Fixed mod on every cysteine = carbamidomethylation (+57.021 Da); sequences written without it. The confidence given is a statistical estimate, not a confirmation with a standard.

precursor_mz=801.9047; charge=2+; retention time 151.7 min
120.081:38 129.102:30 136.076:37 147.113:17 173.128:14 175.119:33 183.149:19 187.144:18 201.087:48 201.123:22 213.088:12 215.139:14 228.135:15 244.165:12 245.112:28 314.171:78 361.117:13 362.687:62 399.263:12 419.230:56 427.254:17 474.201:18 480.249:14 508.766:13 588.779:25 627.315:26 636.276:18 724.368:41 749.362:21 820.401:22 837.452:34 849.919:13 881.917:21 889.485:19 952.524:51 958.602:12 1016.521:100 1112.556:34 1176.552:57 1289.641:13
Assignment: AELICPVAIEQGM(+15.99)R (prob. 0.99)
Modifications: oxidation on M13; Molecular formula: C67H115N19O22S2; Monoisotopic mass: 1601.7905 Da; Precursor mass error: +2.7 ppm; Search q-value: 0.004; Measured neutral mass: 1601.795 Da; Cleavage: one end was not made by the enzyme; Order not fixed by the main ion series: A1-E2, P6-V7, E10-M13
Interpreted peaks: 175.119 [y1] | 201.087 [b2] | 314.171 [b3] | 399.263 [a4] | 427.254 [b4] | 508.766 [y9^2] | 588.779 [y10^2] | 636.276 [y5] | 749.362 [y6] | 820.401 [y7] | 952.524 [y9-CH4SO] | 1016.521 [y9] | 1112.556 [y10-CH4SO] | 1176.552 [y10] | 1289.641 [y11]

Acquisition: Peptides were produced with trypsin as the protease. Measured on Q Exactive (HCD).